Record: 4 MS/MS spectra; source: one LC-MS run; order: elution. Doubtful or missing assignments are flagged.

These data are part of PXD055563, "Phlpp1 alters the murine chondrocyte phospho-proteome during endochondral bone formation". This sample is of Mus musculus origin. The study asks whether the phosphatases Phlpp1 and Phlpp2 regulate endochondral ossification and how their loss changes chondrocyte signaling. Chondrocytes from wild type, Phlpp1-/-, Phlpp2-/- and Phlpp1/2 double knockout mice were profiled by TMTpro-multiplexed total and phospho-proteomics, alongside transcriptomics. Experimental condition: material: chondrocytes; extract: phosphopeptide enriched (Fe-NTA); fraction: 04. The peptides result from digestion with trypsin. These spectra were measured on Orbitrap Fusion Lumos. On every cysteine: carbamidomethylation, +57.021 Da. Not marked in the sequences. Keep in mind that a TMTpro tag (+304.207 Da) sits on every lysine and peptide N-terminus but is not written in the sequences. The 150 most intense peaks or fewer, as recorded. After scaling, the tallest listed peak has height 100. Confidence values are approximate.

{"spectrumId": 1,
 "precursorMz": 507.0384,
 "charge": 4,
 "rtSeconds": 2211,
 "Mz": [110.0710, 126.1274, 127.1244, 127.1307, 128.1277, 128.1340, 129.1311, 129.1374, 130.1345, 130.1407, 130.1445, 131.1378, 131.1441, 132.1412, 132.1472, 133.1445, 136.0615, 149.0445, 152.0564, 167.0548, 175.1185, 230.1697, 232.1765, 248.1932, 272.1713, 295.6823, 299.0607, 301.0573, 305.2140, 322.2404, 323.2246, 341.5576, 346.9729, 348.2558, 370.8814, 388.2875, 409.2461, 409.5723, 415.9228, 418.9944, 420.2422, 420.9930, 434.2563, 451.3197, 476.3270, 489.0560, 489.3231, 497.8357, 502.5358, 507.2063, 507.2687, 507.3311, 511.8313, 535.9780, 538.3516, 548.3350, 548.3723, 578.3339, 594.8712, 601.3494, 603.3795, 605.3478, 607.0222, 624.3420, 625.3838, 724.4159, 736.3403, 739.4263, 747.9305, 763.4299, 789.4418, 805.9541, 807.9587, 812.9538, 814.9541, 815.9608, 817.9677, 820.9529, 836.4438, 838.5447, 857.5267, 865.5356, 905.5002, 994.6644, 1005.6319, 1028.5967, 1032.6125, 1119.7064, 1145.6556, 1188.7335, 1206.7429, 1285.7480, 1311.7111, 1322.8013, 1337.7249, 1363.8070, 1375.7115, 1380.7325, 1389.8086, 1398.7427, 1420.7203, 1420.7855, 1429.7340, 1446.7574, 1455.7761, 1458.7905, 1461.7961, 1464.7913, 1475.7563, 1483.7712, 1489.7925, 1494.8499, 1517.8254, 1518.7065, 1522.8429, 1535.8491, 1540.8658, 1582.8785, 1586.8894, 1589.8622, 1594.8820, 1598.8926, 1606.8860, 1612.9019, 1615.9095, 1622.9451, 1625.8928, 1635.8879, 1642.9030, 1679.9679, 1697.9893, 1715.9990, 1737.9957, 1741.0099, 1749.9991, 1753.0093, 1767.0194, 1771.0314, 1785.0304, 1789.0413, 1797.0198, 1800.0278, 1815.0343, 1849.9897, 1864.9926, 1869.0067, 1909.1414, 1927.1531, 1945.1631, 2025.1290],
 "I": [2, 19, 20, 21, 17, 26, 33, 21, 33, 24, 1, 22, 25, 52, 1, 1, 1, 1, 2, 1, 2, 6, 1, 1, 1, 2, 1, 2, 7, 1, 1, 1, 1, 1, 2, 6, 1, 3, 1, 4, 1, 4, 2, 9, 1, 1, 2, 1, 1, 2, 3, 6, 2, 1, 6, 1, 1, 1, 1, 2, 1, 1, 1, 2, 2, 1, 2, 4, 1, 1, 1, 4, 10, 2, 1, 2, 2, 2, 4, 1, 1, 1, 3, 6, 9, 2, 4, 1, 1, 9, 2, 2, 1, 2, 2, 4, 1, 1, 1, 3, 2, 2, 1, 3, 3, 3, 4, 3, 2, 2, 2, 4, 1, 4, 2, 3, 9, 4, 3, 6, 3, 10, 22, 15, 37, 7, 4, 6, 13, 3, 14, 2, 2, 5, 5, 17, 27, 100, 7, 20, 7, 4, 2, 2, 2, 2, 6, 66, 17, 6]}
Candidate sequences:
1) ERKPS[Phospho]GGSSK, probability 0.90
Modified residues: phosphorylation on S5 | Formula: C65[13C]21H149N18[15N]6O28P | Mass error: +0.4 ppm
Labelled peaks:
  451.3197 y1 +K
  538.3516 y2 +S
  625.3838 y3 +S
  739.4263 y5 +GG
  434.2563 b1 +E
  295.6823 b2²⁺ +R
  511.8313 b3²⁺ +K
  341.5576 b3³⁺
  1119.7064 b4 +P
  905.5002 y7-H3PO4
  1005.6319 b3-NH3
  1188.7335 b5-H3PO4
  594.8712 b5-H3PO4²⁺
  1389.8086 b8-H3PO4
  994.6644 a3
  502.5358 precursor-H2O⁴⁺
  2025.1290 precursor
  305.2140 intact tag
  126.1274 reporter ion
  127.1244 reporter ion
  127.1307 reporter ion
  128.1277 reporter ion
  128.1340 reporter ion
  129.1311 reporter ion
  129.1374 reporter ion
  130.1345 reporter ion
  130.1407 reporter ion
  130.1445 reporter ion
  131.1378 reporter ion
  131.1441 reporter ion
  132.1412 reporter ion
  132.1472 reporter ion
  133.1445 reporter ion

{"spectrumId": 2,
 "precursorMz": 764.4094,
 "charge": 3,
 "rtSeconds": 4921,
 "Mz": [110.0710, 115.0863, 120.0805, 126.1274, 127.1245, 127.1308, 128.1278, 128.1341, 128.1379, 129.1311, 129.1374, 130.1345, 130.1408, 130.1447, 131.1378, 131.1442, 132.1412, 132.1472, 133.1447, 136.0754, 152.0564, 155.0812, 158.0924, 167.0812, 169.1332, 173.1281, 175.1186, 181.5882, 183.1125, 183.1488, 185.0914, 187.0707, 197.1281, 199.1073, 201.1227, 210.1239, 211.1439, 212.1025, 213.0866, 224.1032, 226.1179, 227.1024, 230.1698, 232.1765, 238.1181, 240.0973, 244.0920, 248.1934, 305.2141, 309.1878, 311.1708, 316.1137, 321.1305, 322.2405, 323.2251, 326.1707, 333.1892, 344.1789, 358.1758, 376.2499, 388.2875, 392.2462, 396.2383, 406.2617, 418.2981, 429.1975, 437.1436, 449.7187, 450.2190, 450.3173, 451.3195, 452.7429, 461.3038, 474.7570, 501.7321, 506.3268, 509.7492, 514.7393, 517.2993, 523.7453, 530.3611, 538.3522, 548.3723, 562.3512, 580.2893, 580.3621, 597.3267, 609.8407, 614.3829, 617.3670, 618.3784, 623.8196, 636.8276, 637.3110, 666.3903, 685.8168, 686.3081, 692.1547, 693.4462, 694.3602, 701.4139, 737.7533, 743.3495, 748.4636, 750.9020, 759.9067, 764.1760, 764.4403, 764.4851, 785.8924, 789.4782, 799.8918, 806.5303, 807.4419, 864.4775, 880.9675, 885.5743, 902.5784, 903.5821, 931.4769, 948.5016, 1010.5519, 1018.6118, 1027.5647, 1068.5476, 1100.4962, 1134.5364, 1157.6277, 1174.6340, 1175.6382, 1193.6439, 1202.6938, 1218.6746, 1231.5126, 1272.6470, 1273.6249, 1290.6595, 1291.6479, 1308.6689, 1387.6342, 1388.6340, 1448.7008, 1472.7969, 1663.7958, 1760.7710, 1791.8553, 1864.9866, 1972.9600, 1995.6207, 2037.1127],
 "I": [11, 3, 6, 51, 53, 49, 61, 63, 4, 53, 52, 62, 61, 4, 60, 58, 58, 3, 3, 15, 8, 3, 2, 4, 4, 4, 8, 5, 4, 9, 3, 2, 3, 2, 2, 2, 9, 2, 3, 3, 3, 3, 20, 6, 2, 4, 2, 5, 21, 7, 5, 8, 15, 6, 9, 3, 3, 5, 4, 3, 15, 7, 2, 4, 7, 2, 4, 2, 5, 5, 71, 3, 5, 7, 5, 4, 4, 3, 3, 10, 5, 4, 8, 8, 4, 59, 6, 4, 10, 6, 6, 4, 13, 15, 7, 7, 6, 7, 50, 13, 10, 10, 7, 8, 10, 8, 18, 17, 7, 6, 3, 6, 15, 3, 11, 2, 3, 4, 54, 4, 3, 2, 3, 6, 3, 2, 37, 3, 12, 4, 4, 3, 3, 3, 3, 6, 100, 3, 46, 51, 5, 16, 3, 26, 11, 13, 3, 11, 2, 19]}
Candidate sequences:
1) SRS[Phospho]TTELNDPLIEK, probability 0.95
Modified residues: phosphorylation on S3 | Formula: C83[13C]14H166N21[15N]4O35P | Mass error: -0.1 ppm
Labelled peaks:
  451.3195 y1 +K
  580.3621 y2 +E
  693.4462 y3 +I
  806.5303 y4 +L
  903.5821 y5 +P
  1018.6118 y6 +D
  392.2462 b1 +S
  358.1758 b3²⁺ +RS[Phospho]
  523.7453 b6²⁺ +TTE
  580.2893 b7²⁺ +L
  637.3110 b8²⁺ +N
  743.3495 b10²⁺ +DP
  799.8918 b11²⁺ +L
  562.3512 y2-H2O
  885.5743 y5-H2O
  617.3670 b3-H3PO4
  309.1878 b3-H3PO4²⁺
  450.2190 b5-H2O²⁺
  948.5016 b6-H3PO4
  474.7570 b6-H3PO4²⁺
  514.7393 b6-H2O²⁺
  1290.6595 b9-H3PO4
  685.8168 b9-H2O²⁺
  686.3081 b9-NH3²⁺
  694.3602 b10-H3PO4²⁺
  750.9020 b11-H3PO4²⁺
  807.4419 b12-H3PO4²⁺
  183.1488 internal PL-CO
  185.0914 internal DP-CO
  211.1439 internal PL
  213.0866 internal DP
  326.1707 internal DPL
  344.1789 internal TEL
  305.2141 intact tag
  126.1274 reporter ion
  127.1245 reporter ion
  127.1308 reporter ion
  128.1278 reporter ion
  128.1341 reporter ion
  128.1379 reporter ion
  129.1311 reporter ion
  129.1374 reporter ion
  130.1345 reporter ion
  130.1408 reporter ion
  130.1447 reporter ion
  131.1378 reporter ion
  131.1442 reporter ion
  132.1412 reporter ion
  132.1472 reporter ion
  133.1447 reporter ion

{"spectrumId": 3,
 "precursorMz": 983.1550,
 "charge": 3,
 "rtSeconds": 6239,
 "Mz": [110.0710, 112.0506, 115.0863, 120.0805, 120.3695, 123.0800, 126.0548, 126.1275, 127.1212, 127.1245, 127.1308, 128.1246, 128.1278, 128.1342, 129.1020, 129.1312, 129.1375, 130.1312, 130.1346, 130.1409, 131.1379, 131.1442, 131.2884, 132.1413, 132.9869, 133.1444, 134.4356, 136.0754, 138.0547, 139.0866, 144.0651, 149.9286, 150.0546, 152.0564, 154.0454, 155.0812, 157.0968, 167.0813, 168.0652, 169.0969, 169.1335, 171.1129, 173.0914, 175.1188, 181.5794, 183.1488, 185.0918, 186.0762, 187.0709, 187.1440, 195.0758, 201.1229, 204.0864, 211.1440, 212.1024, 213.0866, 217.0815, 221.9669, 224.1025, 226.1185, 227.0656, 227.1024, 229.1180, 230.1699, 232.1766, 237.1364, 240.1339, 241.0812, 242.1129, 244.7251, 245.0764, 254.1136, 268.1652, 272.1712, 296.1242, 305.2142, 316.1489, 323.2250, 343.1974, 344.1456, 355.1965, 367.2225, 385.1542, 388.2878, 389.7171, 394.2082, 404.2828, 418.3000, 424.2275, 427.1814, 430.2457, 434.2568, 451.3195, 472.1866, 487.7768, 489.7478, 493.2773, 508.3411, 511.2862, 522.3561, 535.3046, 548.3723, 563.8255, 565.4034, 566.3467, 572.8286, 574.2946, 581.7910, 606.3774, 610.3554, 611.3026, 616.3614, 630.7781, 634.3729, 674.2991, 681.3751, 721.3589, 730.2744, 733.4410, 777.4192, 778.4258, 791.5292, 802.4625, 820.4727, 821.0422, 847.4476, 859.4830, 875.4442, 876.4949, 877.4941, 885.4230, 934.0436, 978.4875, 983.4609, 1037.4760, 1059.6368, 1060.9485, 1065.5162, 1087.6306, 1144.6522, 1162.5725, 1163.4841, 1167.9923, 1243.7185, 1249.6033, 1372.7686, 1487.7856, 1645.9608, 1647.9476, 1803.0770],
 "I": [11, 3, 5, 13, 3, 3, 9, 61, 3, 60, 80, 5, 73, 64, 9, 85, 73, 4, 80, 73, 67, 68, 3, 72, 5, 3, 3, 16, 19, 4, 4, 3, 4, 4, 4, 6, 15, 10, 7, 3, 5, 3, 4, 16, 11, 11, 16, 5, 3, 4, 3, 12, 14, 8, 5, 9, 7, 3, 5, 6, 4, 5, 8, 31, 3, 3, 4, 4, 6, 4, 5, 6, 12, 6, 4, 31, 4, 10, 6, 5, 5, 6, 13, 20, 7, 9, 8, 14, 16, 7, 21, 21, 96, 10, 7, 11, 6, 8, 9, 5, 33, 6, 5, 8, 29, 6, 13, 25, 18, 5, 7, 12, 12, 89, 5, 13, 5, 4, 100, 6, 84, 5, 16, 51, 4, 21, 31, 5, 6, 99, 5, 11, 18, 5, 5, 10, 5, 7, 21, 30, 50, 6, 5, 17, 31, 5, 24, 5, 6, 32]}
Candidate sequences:
1) ETVVSGPLGVEDISPSMS[Phospho]PDDK, probability 0.99
Modified residues: phosphorylation on S18 | Formula: C111[13C]14H206N25[15N]4O47PS | Mass error: +0.0 ppm
Labelled peaks:
  451.3195 y1 +K
  566.3467 y2 +D
  681.3751 y3 +D
  778.4258 y4 +P
  389.7171 y4²⁺
  630.7781 y8²⁺
  674.2991 y9²⁺ +S
  434.2568 b1 +E
  535.3046 b2 +T
  634.3729 b3 +V
  733.4410 b4 +V
  820.4727 b5 +S
  877.4941 b6 +G
  1087.6306 b8 +PL
  1144.6522 b9 +G
  1243.7185 b10 +V
  1372.7686 b11 +E
  1487.7856 b12 +D
  847.4476 y5-H3PO4
  424.2275 y5-H3PO4²⁺
  978.4875 y6-H3PO4
  489.7478 y6-H3PO4²⁺
  1065.5162 y7-H3PO4
  1162.5725 y8-H3PO4
  581.7910 y8-H3PO4²⁺
  1249.6033 y9-H3PO4
  616.3614 b3-H2O
  802.4625 b5-H2O
  859.4830 b6-H2O
  606.3774 a3
  1059.6368 a8
  129.1020 internal GV-CO
  155.0812 internal GP
  157.0968 internal GV
  167.0813 internal SP-H2O
  171.1129 internal LG
  183.1488 internal PL-CO
  185.0918 internal SP
  201.1229 internal TV
  211.1440 internal PL
  213.0866 internal PD
  217.0815 internal ED-CO
  224.1025 internal SGP-H2O
  227.0656 internal ED-H2O
  229.1180 internal VE
  242.1129 internal SGP
  245.0764 internal ED
  268.1652 internal GPL
  316.1489 internal DIS
  343.1974 internal VVSG
  344.1456 internal VED
  355.1965 internal SGPL
  611.3026 internal PLGVED
  305.2142 intact tag
  126.1275 reporter ion
  127.1212 reporter ion
  127.1245 reporter ion
  127.1308 reporter ion
  128.1246 reporter ion
  128.1278 reporter ion
  128.1342 reporter ion
  129.1312 reporter ion
  129.1375 reporter ion
  130.1312 reporter ion
  130.1346 reporter ion
  130.1409 reporter ion
  131.1379 reporter ion
  131.1442 reporter ion
  132.1413 reporter ion
  133.1444 reporter ion

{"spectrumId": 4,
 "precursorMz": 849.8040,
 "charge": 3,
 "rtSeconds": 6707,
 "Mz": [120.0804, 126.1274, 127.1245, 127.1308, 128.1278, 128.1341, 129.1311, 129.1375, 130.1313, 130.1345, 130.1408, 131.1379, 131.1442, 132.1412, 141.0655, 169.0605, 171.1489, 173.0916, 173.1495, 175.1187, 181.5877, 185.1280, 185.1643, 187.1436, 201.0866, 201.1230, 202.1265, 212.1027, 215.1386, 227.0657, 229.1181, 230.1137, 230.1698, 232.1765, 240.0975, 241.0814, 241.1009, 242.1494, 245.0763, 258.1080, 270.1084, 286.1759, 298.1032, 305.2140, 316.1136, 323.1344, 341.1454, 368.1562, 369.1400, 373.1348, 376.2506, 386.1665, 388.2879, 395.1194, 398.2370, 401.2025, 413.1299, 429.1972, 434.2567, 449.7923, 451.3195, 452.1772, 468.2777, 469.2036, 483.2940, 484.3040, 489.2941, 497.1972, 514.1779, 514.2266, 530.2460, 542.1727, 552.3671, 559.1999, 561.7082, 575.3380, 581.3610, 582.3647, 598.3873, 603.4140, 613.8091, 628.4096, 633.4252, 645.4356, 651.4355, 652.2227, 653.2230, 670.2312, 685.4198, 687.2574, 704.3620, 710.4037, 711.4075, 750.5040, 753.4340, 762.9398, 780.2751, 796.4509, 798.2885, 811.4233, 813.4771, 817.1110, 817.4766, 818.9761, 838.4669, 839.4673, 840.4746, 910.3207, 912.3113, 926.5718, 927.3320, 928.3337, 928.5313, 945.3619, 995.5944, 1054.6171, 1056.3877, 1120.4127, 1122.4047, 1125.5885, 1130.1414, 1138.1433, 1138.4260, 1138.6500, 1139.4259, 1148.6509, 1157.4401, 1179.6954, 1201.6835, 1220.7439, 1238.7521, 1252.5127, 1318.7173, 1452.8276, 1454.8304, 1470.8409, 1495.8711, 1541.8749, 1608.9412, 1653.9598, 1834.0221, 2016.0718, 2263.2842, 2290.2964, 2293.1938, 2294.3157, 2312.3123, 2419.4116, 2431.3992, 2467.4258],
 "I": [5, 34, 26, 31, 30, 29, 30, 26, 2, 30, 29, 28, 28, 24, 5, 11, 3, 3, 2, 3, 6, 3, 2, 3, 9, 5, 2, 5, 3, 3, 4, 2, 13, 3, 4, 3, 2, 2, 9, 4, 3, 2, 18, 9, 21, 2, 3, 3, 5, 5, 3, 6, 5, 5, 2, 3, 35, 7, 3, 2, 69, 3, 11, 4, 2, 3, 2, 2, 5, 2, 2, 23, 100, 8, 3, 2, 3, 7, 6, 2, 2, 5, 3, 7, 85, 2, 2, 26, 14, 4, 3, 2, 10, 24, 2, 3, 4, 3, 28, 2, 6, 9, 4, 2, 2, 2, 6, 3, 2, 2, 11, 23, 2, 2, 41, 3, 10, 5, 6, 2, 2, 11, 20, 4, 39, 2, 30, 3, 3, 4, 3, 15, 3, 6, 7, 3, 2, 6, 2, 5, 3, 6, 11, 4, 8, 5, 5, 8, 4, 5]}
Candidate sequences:
1) ALRPPSS[Phospho]PGVFGALQSFK, probability 0.80
2) ALRPPS[Phospho]SPGVFGALQSFK, probability 0.20
Labelled peaks (top candidate):
  451.3195 y1 +K
  598.3873 y2 +F
  685.4198 y3 +S
  813.4771 y4 +Q
  1054.6171 y7 +GAL
  1201.6835 y8 +F
  1454.8304 y11 +PGV
  376.2506 b1 +A
  645.4356 b3 +LR
  926.5718 b6 +PPS
  811.4233 b13²⁺
  581.3610 y2-NH3
  796.4509 y4-NH3
  398.2370 y4-H2O²⁺
  628.4096 b3-NH3
  995.5944 b7-H3PO4
  575.3380 b9-H3PO4²⁺
  1452.8276 b12-H3PO4
  818.9761 b14-H3PO4²⁺
  120.0804 immonium F
  305.2140 intact tag
  126.1274 reporter ion
  127.1245 reporter ion
  127.1308 reporter ion
  128.1278 reporter ion
  128.1341 reporter ion
  129.1311 reporter ion
  129.1375 reporter ion
  130.1313 reporter ion
  130.1345 reporter ion
  130.1408 reporter ion
  131.1379 reporter ion
  131.1442 reporter ion
  132.1412 reporter ion